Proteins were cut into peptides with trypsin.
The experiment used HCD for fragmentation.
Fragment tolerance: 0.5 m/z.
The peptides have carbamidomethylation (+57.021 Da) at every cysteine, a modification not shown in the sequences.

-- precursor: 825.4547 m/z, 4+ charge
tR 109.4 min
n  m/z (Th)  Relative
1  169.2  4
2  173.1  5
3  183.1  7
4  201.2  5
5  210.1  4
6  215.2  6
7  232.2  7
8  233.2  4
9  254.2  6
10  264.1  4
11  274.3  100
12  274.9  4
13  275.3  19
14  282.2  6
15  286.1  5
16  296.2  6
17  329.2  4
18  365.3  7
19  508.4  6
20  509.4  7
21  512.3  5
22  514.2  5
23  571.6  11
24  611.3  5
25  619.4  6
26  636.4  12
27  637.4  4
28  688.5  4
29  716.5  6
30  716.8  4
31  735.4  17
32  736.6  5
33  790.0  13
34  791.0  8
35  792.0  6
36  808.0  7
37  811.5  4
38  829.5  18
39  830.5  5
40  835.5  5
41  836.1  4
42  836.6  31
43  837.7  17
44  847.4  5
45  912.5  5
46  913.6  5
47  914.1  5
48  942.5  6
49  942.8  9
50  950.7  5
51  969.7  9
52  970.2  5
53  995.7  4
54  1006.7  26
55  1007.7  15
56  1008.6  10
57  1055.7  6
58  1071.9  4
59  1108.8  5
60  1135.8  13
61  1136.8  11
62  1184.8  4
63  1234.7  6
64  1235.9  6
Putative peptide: LPAFGETLLLELEKDPGLQVEGLTVQYLGR
Probability: 0.99
Other contenders: -
Mods: none; Molecular formula: C151H244N36O46; Monoisotopic mass: 3297.7860 Da; Mass error: +1.1 ppm; Share of listed intensity explained: 41%; Bonds covered: 15 of 29; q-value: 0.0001; Residues the ladder does not order: L1-A3, F4-T7, L12-D15, P16-G17, L18-Q19, G22-L23, Y27-L28, G29-R30
Explained peaks:
183.1 a2
232.2 y2
282.2 b3
508.4 y4
636.4 y5
637.4 y5 M+1
688.5 a7
716.5 b7
735.4 y6
736.6 y6 M+1
811.5 b8-H2O
829.5 b8
830.5 b8 M+1
835.5 b15(2+)
836.6 y7
837.7 y7 M+1
912.5 b17(2+)
1006.7 y9
1007.7 y9 M+1
1055.7 b10
1135.8 y10
1136.8 y10 M+1
1184.8 b11
1234.7 y11